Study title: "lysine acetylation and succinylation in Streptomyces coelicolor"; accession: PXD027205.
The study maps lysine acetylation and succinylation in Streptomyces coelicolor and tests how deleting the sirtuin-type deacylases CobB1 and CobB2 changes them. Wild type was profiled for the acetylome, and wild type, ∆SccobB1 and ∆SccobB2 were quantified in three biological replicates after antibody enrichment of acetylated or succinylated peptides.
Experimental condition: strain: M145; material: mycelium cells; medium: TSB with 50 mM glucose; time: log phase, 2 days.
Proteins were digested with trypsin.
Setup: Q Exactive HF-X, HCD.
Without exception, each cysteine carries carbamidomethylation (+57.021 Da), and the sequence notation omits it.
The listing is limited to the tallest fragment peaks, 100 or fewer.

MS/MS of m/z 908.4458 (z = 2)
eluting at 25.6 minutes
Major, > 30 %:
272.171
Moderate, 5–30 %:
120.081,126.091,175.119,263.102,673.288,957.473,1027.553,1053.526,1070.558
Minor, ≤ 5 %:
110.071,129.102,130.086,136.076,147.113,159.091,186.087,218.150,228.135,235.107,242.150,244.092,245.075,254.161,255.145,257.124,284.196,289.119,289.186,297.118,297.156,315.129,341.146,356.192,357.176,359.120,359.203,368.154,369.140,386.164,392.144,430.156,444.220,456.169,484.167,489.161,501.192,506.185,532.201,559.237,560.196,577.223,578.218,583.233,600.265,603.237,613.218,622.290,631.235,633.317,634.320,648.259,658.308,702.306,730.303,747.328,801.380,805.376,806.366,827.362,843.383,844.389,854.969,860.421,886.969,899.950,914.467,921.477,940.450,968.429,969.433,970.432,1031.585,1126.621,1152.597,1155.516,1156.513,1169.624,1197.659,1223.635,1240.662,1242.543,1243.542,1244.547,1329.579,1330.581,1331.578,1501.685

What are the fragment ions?
y1 +R	175.119
y2 +P	272.171
y4 +GD	444.220
y6 +ND	673.288
y7 +K[Acetyl]	843.383
b2 +FD	263.102
b3 +E	392.144
b4 +N	506.185
b5 +A	577.223
b6 +A	648.259
b7 +V	747.328
b8 +I	860.421
y2-H2O	254.161
y2-NH3	255.145
b4-NH3	489.161
b5-NH3	560.196
b6-NH3	631.235
b7-NH3	730.303
a2	235.107
internal-NA	186.087
internal-AAV	242.150
internal-EN	244.092
internal-DE	245.075
internal-NAA	257.124
internal-LK[Acetyl]	284.196
internal-ENA-H2O	297.118
internal-ENA	315.129
internal-NAAV	356.192
internal-DEN	359.120
internal-ENAA	386.164
internal-DENA	430.156
F immonium	120.081
K(ac)-NH3 immonium	126.091

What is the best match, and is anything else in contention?
FDENAAVILK[Acetyl]NDGDPR
Confidence: very high